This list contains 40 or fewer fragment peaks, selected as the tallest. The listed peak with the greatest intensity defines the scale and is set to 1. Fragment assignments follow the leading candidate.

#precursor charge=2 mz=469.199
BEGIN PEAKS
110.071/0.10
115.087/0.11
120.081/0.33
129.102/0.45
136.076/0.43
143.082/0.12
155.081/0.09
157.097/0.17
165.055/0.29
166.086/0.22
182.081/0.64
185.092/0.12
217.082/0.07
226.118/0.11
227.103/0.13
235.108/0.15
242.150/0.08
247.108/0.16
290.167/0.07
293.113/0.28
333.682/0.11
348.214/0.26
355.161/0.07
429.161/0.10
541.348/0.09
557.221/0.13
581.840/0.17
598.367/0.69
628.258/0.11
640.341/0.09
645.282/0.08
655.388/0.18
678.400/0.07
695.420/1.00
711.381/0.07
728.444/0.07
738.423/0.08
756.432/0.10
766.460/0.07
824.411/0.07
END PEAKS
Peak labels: y(1)+ (182.08) | immonium Y (136.08) | y(2)-NH3+ (293.11) | b(6)+ (557.22) | b(3)+ (226.12) | b(7)+ (628.26) | PESD internal (429.16) | b(4)+ (355.16)
Assignment: AGPESDAQY (0.99)
Mods: none
Elemental formula: C39H56N10O17
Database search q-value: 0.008
From protein: ATP synthase F(0) complex subunit k, mitochondrial (ATP5MK, Q96IX5)
Species: Homo sapiens
Precursor neutral mass: 936.383 Da
Residues whose order the peaks leave open: A1-P3, S5-D6

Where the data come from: Source organism: Homo sapiens. Conditions of this sample: extract: HLA-I bound peptides (immunoprecipitation). Protease: none. MS2 spectra: HCD, acquired on Orbitrap Fusion Lumos.